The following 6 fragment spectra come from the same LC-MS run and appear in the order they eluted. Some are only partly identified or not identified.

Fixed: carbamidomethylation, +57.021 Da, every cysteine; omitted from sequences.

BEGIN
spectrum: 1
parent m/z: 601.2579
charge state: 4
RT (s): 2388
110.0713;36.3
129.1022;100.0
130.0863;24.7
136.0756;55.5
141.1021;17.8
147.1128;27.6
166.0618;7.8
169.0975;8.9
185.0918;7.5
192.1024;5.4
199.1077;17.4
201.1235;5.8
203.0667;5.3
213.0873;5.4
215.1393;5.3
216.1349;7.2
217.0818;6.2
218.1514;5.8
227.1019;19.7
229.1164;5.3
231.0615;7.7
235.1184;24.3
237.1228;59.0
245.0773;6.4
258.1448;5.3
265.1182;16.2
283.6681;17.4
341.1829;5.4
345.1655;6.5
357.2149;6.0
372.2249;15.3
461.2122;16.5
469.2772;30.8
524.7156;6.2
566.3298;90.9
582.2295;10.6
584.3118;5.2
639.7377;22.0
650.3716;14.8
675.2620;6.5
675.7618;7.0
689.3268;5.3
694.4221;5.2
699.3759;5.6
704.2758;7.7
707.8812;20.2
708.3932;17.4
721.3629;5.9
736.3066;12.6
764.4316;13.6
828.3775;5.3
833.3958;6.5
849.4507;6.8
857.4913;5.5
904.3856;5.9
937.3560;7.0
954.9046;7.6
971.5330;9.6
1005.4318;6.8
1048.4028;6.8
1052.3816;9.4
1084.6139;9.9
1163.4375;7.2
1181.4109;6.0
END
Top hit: DLGSTEDGDGTDDFLTDKEDEK
Estimated confidence: uncertain
Peak assignments:
y1-H2O: 129.1022
y1: 147.1128
y1-NH3: 130.0863
b12: 1163.4375
b11: 1048.4028
a2: 201.1235
b2: 229.1164
a3: 258.1448
Probable second peptide in the scan: APEPHVEEDDDDELDSKLNYKPPPQK (5+, m/z 601.89): b2 169.0975, y3 372.2249, y4 469.2772, y5 566.3298, y6 694.4221, y7 857.4913, y8 971.5330, y9 1084.6139

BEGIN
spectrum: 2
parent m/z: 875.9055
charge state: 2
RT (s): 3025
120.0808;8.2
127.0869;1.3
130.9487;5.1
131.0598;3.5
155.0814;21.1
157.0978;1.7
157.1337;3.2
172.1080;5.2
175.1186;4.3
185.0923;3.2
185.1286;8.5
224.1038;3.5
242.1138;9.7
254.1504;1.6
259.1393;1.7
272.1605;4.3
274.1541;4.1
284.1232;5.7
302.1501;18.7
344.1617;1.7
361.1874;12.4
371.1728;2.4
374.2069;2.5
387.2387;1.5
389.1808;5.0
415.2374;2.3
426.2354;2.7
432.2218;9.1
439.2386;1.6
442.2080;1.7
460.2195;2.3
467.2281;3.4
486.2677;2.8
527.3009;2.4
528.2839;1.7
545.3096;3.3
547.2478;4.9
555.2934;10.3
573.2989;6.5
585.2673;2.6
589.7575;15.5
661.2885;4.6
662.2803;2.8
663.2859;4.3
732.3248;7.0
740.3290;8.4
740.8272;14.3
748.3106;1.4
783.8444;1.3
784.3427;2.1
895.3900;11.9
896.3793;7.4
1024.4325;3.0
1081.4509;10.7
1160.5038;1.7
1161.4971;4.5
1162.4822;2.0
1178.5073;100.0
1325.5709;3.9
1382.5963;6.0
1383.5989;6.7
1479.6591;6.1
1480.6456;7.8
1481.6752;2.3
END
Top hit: LASPGFPGEYANDQER
Estimated confidence: secure
Modified residues: none
Molecular formula: C76H111N21O27
Matched intensity: 80%
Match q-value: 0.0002
Protein's organism: Homo sapiens
Peak assignments:
y10: 1178.5073
internal-PG: 155.0814
internal-PGF: 302.1501
y10^2: 589.7575
y13^2 M+1: 740.8272
y7: 895.3900
y9: 1081.4509
b6-H2O: 555.2934
internal-SPG: 242.1138
y3: 432.2218
b2: 185.1286
y13^2: 740.3290
immonium F: 120.0808
y6: 732.3248
y12 M+1: 1383.5989
b6: 573.2989
y13: 1479.6591
y12: 1382.5963
internal-PGE: 284.1232
internal-SPGF: 389.1808
y4: 547.2478
y5: 661.2885
y11^2: 663.2859
y1: 175.1186
b3: 272.1605
y11: 1325.5709
internal-SPG-H2O: 224.1038
a6: 545.3096
internal-SP: 185.0923
a2: 157.1337
y8: 1024.4325
b5: 426.2354
internal-PGFPGE: 585.2673
y14^2 M+1: 784.3427
y10-H2O: 1160.5038
internal-SP-CO: 157.0978
b3-H2O: 254.1504
internal-PG-CO: 127.0869
y14^2: 783.8444

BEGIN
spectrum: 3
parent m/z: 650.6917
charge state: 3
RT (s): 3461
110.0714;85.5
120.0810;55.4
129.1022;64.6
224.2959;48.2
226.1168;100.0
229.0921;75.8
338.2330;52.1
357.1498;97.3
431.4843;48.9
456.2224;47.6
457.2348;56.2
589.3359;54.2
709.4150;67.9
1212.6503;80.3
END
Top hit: NNQVLGIGSGSTIVHAVQR
Estimated confidence: uncertain
Peak assignments:
b3: 357.1498
immonium H: 110.0714
b2: 229.0921
y6: 709.4150
b4: 456.2224

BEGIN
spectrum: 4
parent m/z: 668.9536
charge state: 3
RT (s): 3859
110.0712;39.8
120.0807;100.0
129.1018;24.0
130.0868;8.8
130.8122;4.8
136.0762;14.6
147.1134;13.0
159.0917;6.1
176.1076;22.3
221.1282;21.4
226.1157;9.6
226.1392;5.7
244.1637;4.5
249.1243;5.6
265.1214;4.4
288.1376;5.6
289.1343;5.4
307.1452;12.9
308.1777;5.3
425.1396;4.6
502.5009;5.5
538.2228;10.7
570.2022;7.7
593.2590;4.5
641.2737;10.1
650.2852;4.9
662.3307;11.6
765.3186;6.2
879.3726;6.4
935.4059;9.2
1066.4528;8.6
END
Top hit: FTGFDAHYMAVDVDECK
Estimated confidence: probable
Modified residues: only the fixed ones
Molecular formula: C88H125N21O29S2
Matched intensity: 69%
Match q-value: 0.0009
Protein's organism: Homo sapiens
Peak assignments:
immonium F: 120.0807
immonium H: 110.0712
y1-H2O: 129.1018
a2: 221.1282
immonium Y: 136.0762
y1: 147.1134
y2: 307.1452
y8: 935.4059
y1-NH3: 130.0868
y9: 1066.4528
y6: 765.3186
b3-H2O: 288.1376
b2: 249.1243
y2-H2O: 289.1343
y5: 650.2852

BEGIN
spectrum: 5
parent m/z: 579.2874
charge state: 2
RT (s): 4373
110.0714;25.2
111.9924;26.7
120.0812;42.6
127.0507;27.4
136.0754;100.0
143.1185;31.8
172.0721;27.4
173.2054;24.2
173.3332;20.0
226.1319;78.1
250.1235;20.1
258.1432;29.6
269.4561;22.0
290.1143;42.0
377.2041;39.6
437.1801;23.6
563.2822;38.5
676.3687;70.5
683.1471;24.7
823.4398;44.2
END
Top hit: GNYFLWTEK
Estimated confidence: secure
Modified residues: none
Molecular formula: C56H76N12O15
Matched intensity: 52%
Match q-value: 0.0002
Protein's organism: Homo sapiens
Peak assignments:
immonium Y: 136.0754
y5: 676.3687
y6: 823.4398
immonium F: 120.0812
y3: 377.2041
y4: 563.2822
y2-H2O: 258.1432
b2: 172.0721

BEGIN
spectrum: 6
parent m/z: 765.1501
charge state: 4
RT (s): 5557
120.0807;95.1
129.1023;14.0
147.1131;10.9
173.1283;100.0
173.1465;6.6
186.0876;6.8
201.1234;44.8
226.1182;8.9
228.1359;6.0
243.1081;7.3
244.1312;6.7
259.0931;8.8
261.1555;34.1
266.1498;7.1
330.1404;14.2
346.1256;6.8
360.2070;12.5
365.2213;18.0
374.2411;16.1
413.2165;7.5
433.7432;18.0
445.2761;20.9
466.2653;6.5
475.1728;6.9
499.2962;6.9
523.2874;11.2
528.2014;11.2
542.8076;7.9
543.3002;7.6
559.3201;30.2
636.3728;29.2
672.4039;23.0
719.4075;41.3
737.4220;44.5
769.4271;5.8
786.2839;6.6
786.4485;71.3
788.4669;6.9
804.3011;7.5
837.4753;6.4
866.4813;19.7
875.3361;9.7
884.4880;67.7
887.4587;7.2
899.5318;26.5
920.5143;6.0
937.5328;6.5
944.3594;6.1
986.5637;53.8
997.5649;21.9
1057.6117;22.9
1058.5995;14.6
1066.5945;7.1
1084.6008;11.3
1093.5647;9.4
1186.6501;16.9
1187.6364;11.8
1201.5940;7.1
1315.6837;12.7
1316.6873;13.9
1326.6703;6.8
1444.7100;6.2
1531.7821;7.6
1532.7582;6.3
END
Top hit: TVPPAVTGITFLSGGQSEEEASINLNAINK
Estimated confidence: secure
Modified residues: none
Molecular formula: C133H217N35O47
Matched intensity: 63%
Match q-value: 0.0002
Protein's organism: Homo sapiens
Peak assignments:
a2: 173.1283
immonium F: 120.0807
y7: 786.4485
y9: 986.5637
b2: 201.1234
y2: 261.1555
y5: 559.3201
y8: 899.5318
y6: 672.4039
y10: 1057.6117
y4: 445.2761
internal-VPPA: 365.2213
y11: 1186.6501
y3: 374.2411
internal-SGGQ: 330.1404
y1-H2O: 129.1023
y12 M+1: 1316.6873
y12: 1315.6837
b11: 1084.6008
internal-PPAVTG: 523.2874
y1: 147.1131
internal-EE: 259.0931
internal-NLNA: 413.2165
internal-GGQ: 243.1081
b11-H2O: 1066.5945
internal-PPA: 266.1498
internal-SEE: 346.1256
internal-GQ: 186.0876
y2-NH3: 244.1312
b5: 466.2653
b10: 937.5328
internal-IN: 228.1359
y7-NH3: 769.4271

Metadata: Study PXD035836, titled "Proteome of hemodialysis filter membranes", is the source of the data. Species sampled: Homo sapiens. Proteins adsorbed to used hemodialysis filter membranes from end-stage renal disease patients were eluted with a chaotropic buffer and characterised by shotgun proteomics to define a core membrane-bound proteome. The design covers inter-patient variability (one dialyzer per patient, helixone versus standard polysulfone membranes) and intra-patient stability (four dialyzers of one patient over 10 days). Dialyzers rinsed with saline, adsorbed proteins eluted with chaotropic buffer; SP3 digestion with trypsin/LysC, peptide desalting; nanoLC C18 reversed phase, label-free DDA on Orbitrap Fusion Lumos or Orbitrap Exploris 480 with FAIMS (-40/-60 V), technical duplicates. Experimental condition: material: hemodialysis membrane eluate; clinical group: end stage renal disease; treatment: hemodialysis; extract: chaotropic buffer elution; time: day 9; method: Orbitrap Exploris 480 with FAIMS. Protease used: trypsin. The fragments were produced by HCD.